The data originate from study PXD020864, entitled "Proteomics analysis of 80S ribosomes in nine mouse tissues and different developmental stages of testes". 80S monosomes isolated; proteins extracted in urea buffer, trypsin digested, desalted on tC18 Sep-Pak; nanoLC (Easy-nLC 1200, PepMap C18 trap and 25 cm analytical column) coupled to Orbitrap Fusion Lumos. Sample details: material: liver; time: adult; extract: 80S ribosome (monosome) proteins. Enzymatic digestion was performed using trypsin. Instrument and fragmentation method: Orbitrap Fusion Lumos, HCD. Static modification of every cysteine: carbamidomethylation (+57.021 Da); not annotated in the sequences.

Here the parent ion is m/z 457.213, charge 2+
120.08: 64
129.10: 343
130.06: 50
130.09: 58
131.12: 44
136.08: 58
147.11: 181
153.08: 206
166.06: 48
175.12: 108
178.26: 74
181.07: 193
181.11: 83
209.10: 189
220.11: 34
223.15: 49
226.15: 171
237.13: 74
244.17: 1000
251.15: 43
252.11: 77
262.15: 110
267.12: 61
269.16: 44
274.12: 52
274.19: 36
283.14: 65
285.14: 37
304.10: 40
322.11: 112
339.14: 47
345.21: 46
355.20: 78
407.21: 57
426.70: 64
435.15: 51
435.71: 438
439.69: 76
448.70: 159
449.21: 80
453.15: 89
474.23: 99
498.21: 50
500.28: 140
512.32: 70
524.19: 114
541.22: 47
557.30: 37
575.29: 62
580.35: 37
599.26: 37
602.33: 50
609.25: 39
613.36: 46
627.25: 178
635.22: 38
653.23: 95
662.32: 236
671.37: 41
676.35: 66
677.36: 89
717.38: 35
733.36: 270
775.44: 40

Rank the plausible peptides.
[Carbamyl]-HASMAEPK
Est. probability: 90%
Alternatives: none

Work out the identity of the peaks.
m/z 129.10: y1-H2O
m/z 130.09: y1-NH3
m/z 147.11: y1
m/z 153.08: a1
m/z 181.07: b1
m/z 226.15: y2-H2O
m/z 244.17: y2
m/z 252.11: b2
m/z 339.14: b3
m/z 355.20: y3-H2O
m/z 448.70: parent-NH3^2+
m/z 541.22: b5
m/z 575.29: y5
m/z 662.32: y6
m/z 733.36: y7

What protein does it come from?
Beta-2-microglobulin (B2m, P01887), residues 104 to 111.